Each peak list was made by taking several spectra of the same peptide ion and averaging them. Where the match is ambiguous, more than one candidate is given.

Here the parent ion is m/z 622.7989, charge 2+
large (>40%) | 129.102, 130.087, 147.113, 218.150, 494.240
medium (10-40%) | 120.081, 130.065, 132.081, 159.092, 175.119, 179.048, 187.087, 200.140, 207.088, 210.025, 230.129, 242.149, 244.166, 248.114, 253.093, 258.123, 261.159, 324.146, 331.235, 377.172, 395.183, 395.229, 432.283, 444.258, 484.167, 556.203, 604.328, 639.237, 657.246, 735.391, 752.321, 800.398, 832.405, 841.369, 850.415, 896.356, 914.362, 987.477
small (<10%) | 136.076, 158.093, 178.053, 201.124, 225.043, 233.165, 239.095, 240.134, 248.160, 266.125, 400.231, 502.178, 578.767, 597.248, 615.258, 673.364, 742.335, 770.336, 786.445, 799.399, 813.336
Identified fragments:
147.113,y1+ +K
218.150,y2+ +A
331.235,y3+ +I
432.283,y4+ +T
735.391,y7+ +SSE
850.415,y8+ +S(+27.99)
987.477,y9+ +H
494.240,y9++
258.123,b2+ +AW
395.183,b3+ +H
597.248,b5+ +S(+27.99)S
914.362,b8+ +SET
129.102,y1-H2O+
130.087,y1-NH3+
200.140,y2-H2O+
201.124,y2-NH3+
832.405,y8-H2O+
578.767,y10-NH3++
377.172,b3-H2O+
896.356,b8-H2O+
230.129,a2+
253.093,internal HS(+27.99)
324.146,internal WH
159.092,imm(W)
Shortlist:
#1 AWHS(+27.99)SSETIAK (90%)
Mods: formylation on S4 | Chemical formula: C54H81N15O19 | Share of listed intensity explained: 57% | Cleavages seen: 8 of 10 | Protein: Alkyl hydroperoxide reductase C (ahpC, P0AE08) | Order not shown by the fragments: A1-W2, S6-E7

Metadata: Sample: Escherichia coli. Fragmentation was done with HCD.